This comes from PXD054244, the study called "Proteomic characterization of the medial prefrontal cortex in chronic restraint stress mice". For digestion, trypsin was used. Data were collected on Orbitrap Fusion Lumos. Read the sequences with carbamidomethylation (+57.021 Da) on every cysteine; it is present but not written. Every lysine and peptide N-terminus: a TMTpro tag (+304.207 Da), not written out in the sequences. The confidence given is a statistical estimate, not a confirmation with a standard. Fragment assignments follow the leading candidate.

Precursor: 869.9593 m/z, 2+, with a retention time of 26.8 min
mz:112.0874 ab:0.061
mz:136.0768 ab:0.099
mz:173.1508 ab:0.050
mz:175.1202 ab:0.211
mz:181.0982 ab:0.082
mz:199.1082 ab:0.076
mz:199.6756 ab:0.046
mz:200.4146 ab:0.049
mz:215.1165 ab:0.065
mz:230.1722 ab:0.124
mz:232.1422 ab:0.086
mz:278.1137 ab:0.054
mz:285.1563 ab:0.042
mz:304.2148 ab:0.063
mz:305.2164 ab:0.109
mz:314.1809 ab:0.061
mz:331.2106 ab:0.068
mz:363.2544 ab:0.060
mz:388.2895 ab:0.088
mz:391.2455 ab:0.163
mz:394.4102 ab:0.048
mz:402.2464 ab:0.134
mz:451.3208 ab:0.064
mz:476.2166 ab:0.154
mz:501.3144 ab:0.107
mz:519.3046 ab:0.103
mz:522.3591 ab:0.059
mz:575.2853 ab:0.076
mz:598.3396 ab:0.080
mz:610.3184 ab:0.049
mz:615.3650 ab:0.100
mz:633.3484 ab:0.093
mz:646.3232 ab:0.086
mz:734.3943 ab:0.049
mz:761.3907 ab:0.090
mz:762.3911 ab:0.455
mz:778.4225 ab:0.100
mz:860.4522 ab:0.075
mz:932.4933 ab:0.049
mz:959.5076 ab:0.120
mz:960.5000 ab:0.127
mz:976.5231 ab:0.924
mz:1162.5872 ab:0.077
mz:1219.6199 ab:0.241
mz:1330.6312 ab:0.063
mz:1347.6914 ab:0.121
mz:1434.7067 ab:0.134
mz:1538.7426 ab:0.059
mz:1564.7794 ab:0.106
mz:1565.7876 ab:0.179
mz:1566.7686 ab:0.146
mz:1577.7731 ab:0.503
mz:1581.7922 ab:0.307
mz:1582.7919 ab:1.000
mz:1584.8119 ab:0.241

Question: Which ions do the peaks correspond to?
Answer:
| m/z | ion |
|---|---|
| 175.1202 | y1 +R |
| 232.1422 | y2 +G |
| 331.2106 | y3 +V |
| 402.2464 | y4 +A |
| 501.3144 | y5 +V |
| 615.3650 | y6 +N |
| 778.4225 | y7 +Y |
| 976.5231 | y9 +PT |
| 1162.5872 | y11 +GE |
| 1219.6199 | y12 +G |
| 610.3184 | y12++ |
| 1347.6914 | y13 +Q |
| 860.4522 | b6 |
| 1564.7794 | b13 |
| 215.1165 | y2-NH3 |
| 314.1809 | y3-NH3 |
| 598.3396 | y6-NH3 |
| 761.3907 | y7-NH3 |
| 959.5076 | y9-NH3 |
| 1330.6312 | y13-NH3 |
| 285.1563 | int NVA |
| 476.2166 | int PTYN |
| 575.2853 | int PTYNV |
| 646.3232 | int PTYNVA |
| 112.0874 | immonium R-NH3 |
| 136.0768 | immonium Y |
| 305.2164 | whole tag |
| 1565.7876 | b13 M+1 |

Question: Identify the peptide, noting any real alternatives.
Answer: SQGGEPTYNVAVGR (confidence 99%)